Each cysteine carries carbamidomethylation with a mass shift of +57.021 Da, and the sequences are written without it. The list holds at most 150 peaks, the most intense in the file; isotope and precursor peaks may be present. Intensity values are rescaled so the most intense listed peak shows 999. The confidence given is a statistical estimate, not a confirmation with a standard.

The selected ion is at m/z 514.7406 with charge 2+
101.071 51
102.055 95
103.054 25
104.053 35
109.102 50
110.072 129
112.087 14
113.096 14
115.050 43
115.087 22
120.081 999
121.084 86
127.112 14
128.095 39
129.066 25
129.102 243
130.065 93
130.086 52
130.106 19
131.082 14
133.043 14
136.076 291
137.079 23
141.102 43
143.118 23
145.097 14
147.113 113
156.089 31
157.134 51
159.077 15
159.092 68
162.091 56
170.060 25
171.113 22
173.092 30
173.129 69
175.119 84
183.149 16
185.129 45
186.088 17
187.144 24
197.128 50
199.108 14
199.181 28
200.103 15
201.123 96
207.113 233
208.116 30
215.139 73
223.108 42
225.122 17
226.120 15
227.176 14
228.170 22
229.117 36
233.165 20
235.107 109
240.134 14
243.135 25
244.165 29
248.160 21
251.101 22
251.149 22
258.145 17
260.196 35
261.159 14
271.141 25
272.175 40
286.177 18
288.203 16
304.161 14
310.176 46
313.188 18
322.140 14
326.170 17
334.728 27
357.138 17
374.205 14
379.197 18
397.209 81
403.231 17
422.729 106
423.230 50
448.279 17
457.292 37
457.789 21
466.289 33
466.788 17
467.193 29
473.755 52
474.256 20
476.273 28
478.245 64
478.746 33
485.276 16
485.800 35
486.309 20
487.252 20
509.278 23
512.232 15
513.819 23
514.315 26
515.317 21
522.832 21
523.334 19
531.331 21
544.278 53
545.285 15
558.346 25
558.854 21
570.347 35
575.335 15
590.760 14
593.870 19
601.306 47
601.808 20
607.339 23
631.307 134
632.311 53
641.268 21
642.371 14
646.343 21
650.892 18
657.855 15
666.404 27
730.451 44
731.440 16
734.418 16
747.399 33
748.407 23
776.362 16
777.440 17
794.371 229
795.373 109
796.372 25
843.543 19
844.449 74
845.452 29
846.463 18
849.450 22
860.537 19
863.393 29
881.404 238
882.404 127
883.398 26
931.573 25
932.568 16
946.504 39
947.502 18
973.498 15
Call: FSYSFSYK (99%)
Formula: C51H65N9O14
Monoisotopic mass: 1027.4651 Da
Share of listed intensity explained: 49%
Bond coverage: 7 of 7
Species: Homo sapiens
Residues whose order the peaks leave open: none
Matched peaks: 120.081 [Imm-F]; 121.084 [Imm-F iso1]; 129.102 [y(1)-H2O]; 130.086 [y(1)-NH3]; 130.106 [y(1)-H2O iso1]; 136.076 [Imm-Y]; 137.079 [Imm-Y iso1]; 147.113 [y(1)]; 207.113 [a(2)]; 208.116 [a(2) iso1]; 223.108 [internal SY-CO]; 235.107 [b(2)]; 251.101 [internal SY]; 310.176 [y(2)]; 322.140 [internal SFS]; 379.197 [y(3)-H2O]; 397.209 [y(3)]; 467.193 [b(4)-H2O]; 544.278 [y(4)]; 545.285 [y(4) iso1]; 631.307 [y(5)]; 632.311 [y(5) iso1]; 776.362 [y(6)-H2O]; 794.371 [y(6)]; 795.373 [y(6) iso1]; 796.372 [y(6) iso2]; 863.393 [y(7)-H2O]; 881.404 [y(7)]; 882.404 [y(7) iso1]

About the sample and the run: Sample organism: Homo sapiens. Sample conditions: extract: K-GG peptide immunoprecipitation; dose: 15 mg protein input. Fragmentation: HCD.